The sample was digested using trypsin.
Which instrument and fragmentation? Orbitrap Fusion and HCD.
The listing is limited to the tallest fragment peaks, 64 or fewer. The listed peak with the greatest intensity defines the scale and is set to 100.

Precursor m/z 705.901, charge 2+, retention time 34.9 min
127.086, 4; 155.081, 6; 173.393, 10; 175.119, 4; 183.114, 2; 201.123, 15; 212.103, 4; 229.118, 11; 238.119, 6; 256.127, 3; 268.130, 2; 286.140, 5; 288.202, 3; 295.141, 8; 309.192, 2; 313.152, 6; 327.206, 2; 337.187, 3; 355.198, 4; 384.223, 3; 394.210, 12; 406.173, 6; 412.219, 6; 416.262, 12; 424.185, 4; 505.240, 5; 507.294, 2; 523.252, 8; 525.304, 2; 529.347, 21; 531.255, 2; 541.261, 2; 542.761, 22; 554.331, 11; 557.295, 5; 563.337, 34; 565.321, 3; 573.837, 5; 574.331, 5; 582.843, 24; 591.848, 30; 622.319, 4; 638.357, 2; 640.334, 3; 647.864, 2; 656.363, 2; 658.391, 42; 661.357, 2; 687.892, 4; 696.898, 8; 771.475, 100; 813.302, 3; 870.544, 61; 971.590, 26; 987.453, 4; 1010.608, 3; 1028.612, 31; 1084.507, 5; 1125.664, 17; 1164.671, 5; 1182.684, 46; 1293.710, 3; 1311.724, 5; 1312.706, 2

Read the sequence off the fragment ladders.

From precursor m/z 705.901 and charge 2+, the neutral mass comes to 1409.787 Da.

y fragments, read from the C-terminus, starting with one water and one proton (19.018):
y1 175.119: +156.101 = R
y2 288.202: +113.083 = L/I
y3 416.262: +128.060 = Q
y4 529.347: +113.085 = L/I
y5 658.391: +129.044 = E
y6 771.475: +113.084 = L/I
y7 870.544: +99.069 = V
y8 971.590: +101.046 = T
y9 1028.612: +57.022 = G
y10 1125.664: +97.052 = P
y11 1182.684: +57.020 = G
y12 1311.724: +129.040 = E
MH+ exceeds the last y ion by 99.07, corresponding to V

The b-ion series, read from the N-terminus, with a start of 1.007 (one proton):
b2 229.118: +228.111 = tentatively D + L/I, or E + V, or M + P, order unknown
b3 286.140: +57.022 = G
b(n) 541.261: +255.121 = an unresolved gap
b(n) 640.334: +99.073 = V

For the matched peptide, VEGPGTVLEIQLR, the calculated mass is 1409.788 Da. Caveat: nothing in these steps tells L from I.

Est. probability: 0.99
Fragment annotation:
  127.086 int(GP-28)
  155.081 int(GP)
  175.119 y1
  201.123 a2
  212.103 int(GPG)
  229.118 b2
  238.119 int(PGT-18)
  256.127 int(PGT)
  268.130 b3-18
  286.140 b3
  288.202 y2
  313.152 int(GPGT)
  355.198 int(PGTV)
  416.262 y3
  523.252 b6-18
  529.347 y4
  541.261 b6
  554.331 y10-18^2+
  563.337 y10^2+
  582.843 y11-18^2+
  591.848 y11^2+
  622.319 b7-18
  640.334 b7
  647.864 y12-17^2+
  656.363 y12^2+
  658.391 y5
  696.898 p-18^2+
  771.475 y6
  870.544 y7
  971.590 y8
  1010.608 y9-18
  1028.612 y9
  1125.664 y10
  1164.671 y11-18
  1182.684 y11
  1293.710 y12-18
  1311.724 y12